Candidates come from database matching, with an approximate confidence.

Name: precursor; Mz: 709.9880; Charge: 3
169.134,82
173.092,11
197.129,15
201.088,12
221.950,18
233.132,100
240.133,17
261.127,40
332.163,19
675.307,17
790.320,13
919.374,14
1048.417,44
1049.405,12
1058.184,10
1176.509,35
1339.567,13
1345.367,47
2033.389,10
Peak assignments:
y6 675.307
y7 790.320
y8 919.374
y9 1048.417
y10 1176.509
y11 1339.567
b2 261.127
b3 332.163
b2-CH4SO 197.129
a2 233.132
internal-AE-CO 173.092
internal-AE 201.088
Sequence: M[Oxidation]LAEAEKYKEEDEAEGNR, probability 0.90
PTMs: oxidation on M1
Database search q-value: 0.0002
Organism: Verticillium dahliae
Measured neutral mass: 2126.942 Da
Order taken from the database: M1-L2, E4-K7, E13-R18

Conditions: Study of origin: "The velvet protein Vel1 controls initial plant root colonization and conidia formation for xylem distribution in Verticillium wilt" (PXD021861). The sample was prepared from Verticillium dahliae JR2. Experimental condition: strain: JR2; material: mycelium; medium: potato dextrose medium; time: 72 h growth; extract: GFP-Trap affinity pull-down. Enzyme: trypsin. Mass spectrometer: Q Exactive HF. Charge deconvolution was applied to those fragments whose charge was readable.